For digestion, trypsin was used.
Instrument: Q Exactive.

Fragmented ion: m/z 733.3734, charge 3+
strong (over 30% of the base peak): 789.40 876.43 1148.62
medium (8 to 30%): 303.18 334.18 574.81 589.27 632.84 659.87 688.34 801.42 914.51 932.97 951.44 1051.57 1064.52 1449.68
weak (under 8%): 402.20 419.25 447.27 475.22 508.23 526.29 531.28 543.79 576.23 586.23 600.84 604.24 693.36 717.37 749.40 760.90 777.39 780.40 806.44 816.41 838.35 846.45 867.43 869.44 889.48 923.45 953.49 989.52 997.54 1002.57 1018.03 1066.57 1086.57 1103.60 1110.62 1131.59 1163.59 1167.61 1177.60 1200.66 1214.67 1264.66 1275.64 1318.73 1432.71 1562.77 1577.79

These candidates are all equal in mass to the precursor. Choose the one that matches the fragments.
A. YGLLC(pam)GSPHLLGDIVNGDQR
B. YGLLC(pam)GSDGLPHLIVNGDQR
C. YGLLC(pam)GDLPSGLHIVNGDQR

The answer is B.

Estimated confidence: fairly high, 90%
Marked peaks: 303.18 y2, 334.18 b3, 447.27 b4, 475.22 y4, 526.29 y9++, 574.81 y10++, 589.27 y5, 659.87 y12++, 688.34 y6, 717.37 y13++, 760.90 y14++, 780.40 y15-H2O++, 789.40 y15++, 801.42 y7, 867.43 y16-H2O++, 876.43 y16++, 914.51 y8, 932.97 y17++, 989.52 y18++, 1018.03 y19++, 1051.57 y9, 1131.59 y10-NH3, 1148.62 y10, 1318.73 y12, 1577.79 y15